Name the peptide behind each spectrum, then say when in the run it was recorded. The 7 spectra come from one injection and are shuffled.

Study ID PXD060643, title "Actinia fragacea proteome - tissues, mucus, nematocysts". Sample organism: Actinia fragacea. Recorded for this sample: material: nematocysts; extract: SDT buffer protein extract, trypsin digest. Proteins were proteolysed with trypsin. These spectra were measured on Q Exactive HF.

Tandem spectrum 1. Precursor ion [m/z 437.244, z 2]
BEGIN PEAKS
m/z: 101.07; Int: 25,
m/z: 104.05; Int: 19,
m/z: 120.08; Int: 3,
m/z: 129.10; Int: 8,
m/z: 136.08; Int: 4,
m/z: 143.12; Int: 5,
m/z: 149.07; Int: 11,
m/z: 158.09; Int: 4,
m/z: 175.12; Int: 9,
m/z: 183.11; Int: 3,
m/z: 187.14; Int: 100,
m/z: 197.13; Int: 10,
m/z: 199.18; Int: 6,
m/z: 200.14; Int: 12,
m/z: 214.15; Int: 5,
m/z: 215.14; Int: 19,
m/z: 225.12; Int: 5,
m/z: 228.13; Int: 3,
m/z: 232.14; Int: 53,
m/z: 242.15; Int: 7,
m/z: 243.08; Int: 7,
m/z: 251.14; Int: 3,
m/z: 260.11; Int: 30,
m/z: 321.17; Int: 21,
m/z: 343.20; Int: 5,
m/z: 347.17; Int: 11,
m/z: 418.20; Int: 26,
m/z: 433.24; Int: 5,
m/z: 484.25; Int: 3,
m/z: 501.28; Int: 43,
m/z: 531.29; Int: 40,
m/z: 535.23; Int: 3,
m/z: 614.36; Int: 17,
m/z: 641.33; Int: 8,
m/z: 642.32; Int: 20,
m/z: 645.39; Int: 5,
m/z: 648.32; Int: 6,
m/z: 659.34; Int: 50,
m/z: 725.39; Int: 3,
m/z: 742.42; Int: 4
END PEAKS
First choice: TLQLADGR
Assignment confidence: confident
Fragment matches: immonium Q (101.07), y1-NH3 (158.09), y1 (175.12), a2 (187.14), b2-H2O (197.13), int(LQ-CO) (214.15), b2 (215.14), y2 (232.14), int(LQ) (242.15), y6-H2O++ (321.17), b3 (343.20), y3 (347.17), y4 (418.20), y5 (531.29), y6-H2O (641.33), y6-NH3 (642.32), y6 (659.34)
RT: 23.1 min

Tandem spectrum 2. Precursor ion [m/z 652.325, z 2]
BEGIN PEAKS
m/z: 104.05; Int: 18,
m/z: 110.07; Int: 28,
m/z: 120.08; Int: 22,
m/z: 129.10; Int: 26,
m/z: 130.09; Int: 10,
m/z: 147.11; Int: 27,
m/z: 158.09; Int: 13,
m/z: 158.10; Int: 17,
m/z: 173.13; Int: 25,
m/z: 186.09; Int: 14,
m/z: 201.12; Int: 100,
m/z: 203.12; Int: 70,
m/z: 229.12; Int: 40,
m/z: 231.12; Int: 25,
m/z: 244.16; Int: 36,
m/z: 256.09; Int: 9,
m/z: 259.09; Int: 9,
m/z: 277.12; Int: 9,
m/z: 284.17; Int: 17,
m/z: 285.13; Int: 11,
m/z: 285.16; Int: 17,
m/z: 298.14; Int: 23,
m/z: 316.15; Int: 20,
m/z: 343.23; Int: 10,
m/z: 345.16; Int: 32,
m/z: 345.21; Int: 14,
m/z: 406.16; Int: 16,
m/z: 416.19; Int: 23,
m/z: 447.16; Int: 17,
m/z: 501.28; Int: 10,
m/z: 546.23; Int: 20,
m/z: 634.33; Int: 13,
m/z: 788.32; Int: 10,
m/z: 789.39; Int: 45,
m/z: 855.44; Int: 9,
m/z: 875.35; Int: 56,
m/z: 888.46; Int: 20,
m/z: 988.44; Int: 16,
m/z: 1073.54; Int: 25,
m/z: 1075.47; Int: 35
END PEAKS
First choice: MVNAVSC[+57.0215]AQVPK
Assignment confidence: fairly confident
Fragment matches: immonium M (104.05), y1-H2O (129.10), y1-NH3 (130.09), y1 (147.11), a2 (203.12), b2 (231.12), y2 (244.16), int(VNA) (285.16), y3 (343.23), b3 (345.16), b4 (416.19), int(SC[+57.0215]AQ) (447.16), y7 (789.39), y8 (888.46), y10 (1073.54)
Probably co-isolated: DLSLSDEEMHK, charge 2, m/z 652.29; its peaks: b2 (229.12), y2 (284.17), b3 (316.15), y6 (788.32), y7 (875.35), y8 (988.44), y9 (1075.47)
RT: 31.4 min

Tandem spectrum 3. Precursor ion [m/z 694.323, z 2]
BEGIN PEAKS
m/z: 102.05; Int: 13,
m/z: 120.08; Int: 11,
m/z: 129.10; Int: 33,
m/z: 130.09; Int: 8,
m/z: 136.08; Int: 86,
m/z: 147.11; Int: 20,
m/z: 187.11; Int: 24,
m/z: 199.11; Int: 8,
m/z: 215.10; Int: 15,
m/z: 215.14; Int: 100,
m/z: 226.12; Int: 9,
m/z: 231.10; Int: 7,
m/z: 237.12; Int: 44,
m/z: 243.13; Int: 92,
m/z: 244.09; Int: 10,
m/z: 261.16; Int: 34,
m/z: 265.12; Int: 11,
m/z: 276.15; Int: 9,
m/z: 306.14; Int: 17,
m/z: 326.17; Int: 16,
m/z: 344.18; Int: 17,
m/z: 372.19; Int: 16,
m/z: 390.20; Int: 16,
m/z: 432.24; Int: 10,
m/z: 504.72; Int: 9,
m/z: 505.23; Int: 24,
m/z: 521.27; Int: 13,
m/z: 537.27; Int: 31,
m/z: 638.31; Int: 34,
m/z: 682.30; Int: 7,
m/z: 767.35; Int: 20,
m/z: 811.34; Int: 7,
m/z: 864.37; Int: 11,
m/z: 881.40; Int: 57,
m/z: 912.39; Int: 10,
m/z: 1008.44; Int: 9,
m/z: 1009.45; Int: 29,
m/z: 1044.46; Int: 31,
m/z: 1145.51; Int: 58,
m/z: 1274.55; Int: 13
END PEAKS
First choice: LETYNETFENK
Assignment confidence: confident
Fragment matches: immonium E (102.05), immonium F (120.08), y1-H2O (129.10), y1-NH3 (130.09), immonium Y (136.08), y1 (147.11), a2 (215.14), int(ET) (231.10), int(TY-CO) (237.12), b2 (243.13), int(NE) (244.09), y2 (261.16), int(TY) (265.12), b3-H2O (326.17), b3 (344.18), y3-H2O (372.19), y3 (390.20), y4 (537.27), y5 (638.31), y6 (767.35), y7-NH3 (864.37), y7 (881.40), y8 (1044.46), y9 (1145.51), y10 (1274.55)
RT: 32.9 min

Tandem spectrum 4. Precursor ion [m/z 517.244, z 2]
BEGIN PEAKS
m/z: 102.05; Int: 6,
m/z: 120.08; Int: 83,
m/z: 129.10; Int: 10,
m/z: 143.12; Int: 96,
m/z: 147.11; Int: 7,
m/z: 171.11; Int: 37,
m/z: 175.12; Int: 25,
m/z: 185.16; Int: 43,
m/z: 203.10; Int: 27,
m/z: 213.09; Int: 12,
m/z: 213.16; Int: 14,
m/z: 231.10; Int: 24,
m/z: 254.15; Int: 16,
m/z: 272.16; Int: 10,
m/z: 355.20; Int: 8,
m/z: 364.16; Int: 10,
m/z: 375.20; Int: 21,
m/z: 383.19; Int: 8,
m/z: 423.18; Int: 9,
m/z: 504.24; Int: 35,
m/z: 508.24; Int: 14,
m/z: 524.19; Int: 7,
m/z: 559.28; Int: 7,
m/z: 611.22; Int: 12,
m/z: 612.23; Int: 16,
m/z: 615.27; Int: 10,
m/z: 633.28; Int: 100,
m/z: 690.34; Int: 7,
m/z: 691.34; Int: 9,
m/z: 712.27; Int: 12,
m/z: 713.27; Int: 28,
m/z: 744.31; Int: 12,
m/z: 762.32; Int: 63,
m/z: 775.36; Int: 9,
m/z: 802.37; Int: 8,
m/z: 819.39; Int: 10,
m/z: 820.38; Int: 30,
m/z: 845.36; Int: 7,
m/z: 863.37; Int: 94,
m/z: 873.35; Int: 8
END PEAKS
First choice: GLTEEEAER
Assignment confidence: confident
Fragment matches: immonium E (102.05), a2 (143.12), b2 (171.11), y1 (175.12), int(TE-CO) (203.10), int(TE-H2O) (213.09), int(TE) (231.10), b3-H2O (254.15), b3 (272.16), y3 (375.20), b4-H2O (383.19), y7-H2O++ (423.18), y4 (504.24), precursor-H2O++ (508.24), y5-H2O (615.27), y5 (633.28), y6-H2O (744.31), y6 (762.32), y7-H2O (845.36), y7 (863.37)
RT: 15.9 min

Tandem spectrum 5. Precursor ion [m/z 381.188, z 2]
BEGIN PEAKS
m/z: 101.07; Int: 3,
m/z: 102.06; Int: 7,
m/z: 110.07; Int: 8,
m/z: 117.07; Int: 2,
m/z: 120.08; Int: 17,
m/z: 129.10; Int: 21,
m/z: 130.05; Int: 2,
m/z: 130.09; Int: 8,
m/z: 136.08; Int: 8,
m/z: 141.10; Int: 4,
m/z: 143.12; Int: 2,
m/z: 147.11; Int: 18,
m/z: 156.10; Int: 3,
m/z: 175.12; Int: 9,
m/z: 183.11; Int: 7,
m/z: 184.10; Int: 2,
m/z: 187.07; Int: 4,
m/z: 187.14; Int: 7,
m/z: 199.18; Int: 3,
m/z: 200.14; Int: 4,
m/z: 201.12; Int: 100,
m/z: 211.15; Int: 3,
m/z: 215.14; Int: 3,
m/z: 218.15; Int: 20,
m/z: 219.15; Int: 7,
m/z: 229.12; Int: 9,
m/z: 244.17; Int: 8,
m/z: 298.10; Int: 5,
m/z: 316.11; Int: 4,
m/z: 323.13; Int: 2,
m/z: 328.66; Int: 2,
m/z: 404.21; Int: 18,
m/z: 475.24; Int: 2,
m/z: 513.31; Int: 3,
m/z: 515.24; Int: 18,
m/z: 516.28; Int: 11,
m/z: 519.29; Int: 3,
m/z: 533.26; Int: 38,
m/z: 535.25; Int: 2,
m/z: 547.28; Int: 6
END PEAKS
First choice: DLEGEAK
Assignment confidence: confident
Fragment matches: immonium E (102.06), y1-H2O (129.10), y1-NH3 (130.09), y1 (147.11), int(EG) (187.07), y2-H2O (200.14), a2 (201.12), y2 (218.15), b2 (229.12), int(EGE-H2O) (298.10), int(EGE) (316.11), y4 (404.21), y5-H2O (515.24), y5 (533.26)
RT: 12.5 min

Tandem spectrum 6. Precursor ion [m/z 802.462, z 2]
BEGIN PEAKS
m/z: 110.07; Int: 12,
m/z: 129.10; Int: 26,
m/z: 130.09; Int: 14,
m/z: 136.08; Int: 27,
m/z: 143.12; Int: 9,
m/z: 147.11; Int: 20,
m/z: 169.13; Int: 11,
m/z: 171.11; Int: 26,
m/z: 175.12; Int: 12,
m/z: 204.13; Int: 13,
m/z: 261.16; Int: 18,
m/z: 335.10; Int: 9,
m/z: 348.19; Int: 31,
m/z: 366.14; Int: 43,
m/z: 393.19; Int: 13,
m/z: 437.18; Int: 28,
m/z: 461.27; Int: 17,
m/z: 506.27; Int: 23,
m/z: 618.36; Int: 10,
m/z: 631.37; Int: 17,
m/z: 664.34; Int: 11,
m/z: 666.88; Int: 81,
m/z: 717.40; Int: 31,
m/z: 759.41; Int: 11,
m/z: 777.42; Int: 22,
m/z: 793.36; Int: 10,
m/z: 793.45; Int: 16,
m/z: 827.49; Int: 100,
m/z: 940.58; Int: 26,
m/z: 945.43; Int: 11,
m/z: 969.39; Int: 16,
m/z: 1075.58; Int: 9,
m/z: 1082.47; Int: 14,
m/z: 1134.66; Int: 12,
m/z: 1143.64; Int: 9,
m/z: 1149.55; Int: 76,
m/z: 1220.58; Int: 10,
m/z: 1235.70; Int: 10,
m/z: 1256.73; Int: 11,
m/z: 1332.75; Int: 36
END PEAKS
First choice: GLTPTGHLPVGLLSGGK
Assignment confidence: confident
Fragment matches: immonium H (110.07), y1-H2O (129.10), y1-NH3 (130.09), a2 (143.12), y1 (147.11), b2 (171.11), y2 (204.13), y3 (261.16), y4 (348.19), int(PTGH) (393.19), y5 (461.27), int(PTGHL) (506.27), y13++ (618.36), y7 (631.37), b7 (664.34), y14++ (666.88), y15++ (717.40), b8-H2O (759.41), b8 (777.42), precursor-H2O++ (793.45), y9 (827.49), y10 (940.58), y12 (1134.66), b12 (1143.64), y13 (1235.70), b13 (1256.73), y14 (1332.75)
RT: 54.4 min

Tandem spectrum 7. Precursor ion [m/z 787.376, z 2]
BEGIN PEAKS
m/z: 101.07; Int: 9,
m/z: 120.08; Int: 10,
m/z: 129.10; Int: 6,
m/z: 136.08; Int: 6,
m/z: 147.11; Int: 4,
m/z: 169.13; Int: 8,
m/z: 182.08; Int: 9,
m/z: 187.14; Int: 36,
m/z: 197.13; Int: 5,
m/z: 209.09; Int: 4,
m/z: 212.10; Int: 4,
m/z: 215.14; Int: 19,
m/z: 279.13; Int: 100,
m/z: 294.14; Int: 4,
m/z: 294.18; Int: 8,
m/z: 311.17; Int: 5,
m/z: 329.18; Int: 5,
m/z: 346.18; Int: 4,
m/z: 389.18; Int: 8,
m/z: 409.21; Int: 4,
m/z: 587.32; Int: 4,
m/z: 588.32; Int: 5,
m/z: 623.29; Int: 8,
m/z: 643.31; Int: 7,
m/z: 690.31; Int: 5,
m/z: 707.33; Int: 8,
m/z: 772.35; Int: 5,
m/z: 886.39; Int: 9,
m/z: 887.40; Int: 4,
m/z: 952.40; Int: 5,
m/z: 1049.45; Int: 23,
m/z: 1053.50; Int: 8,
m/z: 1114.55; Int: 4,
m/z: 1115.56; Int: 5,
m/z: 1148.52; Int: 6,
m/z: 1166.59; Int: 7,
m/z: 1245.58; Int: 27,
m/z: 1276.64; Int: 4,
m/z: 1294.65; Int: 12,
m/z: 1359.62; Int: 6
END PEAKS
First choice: TLNPVYNESFDFK
Assignment confidence: fairly confident
Fragment matches: immonium F (120.08), y1-H2O (129.10), immonium Y (136.08), y1 (147.11), a2 (187.14), b2-H2O (197.13), int(NP) (212.10), b2 (215.14), y2 (294.18), b3-H2O (311.17), b3 (329.18), y3 (409.21), y10++ (623.29), y5 (643.31), int(PVYNES) (690.31), y6 (772.35), y7 (886.39), y8 (1049.45), y9 (1148.52), y10 (1245.58), y11 (1359.62)
RT: 58.7 min